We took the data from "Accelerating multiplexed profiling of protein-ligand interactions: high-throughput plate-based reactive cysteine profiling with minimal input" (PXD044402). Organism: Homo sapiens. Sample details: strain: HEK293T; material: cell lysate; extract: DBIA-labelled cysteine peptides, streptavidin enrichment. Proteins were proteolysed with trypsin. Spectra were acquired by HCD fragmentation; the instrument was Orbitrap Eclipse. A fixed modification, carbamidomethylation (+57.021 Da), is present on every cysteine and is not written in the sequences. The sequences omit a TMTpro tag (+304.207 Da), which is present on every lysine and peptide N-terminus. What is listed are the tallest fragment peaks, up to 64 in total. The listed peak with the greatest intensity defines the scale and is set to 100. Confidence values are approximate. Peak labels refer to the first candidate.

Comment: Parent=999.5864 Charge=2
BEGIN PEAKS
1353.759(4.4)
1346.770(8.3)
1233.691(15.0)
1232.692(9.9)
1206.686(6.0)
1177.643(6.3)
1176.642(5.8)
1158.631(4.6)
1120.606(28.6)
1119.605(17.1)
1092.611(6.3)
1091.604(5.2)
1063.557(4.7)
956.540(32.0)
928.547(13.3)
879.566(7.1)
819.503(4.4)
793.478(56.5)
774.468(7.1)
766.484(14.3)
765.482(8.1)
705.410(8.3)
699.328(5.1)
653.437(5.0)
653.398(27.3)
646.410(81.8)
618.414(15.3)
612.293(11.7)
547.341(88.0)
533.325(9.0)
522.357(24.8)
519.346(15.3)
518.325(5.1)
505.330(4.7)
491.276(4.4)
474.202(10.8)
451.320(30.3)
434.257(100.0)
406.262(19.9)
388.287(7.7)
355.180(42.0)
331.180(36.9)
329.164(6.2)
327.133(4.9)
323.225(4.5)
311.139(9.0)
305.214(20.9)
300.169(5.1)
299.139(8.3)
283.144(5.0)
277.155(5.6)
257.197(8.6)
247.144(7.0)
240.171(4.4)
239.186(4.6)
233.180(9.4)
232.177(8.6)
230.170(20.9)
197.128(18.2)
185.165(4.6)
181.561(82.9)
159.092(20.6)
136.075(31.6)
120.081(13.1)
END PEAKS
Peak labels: y1 +K (451.320), y2 +A (522.357), y3 +M (653.398), y4 +I (766.484), y5 +L (879.566), b1 +E (434.257), b2 +L (547.341), b3 +V (646.410), b4 +F (793.478), b5 +Y (956.540), b6 +Y (1119.605), b7 +L (1232.692), y2-NH3 (505.330), a1 (406.262), a2 (519.346), a3 (618.414), a4 (765.482), a5 (928.547), a6 (1091.604), VF internal (247.144), YL internal (277.155), FY-CO internal (283.144), YY-CO internal (299.139), FY internal (311.139), YY internal (327.133), FYY internal (474.202), imm(F) (120.081), imm(Y) (136.075), intact tag (305.214), a6 iso1 (1092.611), b7 iso1 (1233.691)
Peptide call: ELVFYYLIMAK (confidence 99%)
Modified residues: only the fixed ones; Molecular formula: C85[13C]14H154N14[15N]4O22S; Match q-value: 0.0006; Measured neutral mass: 1997.158 Da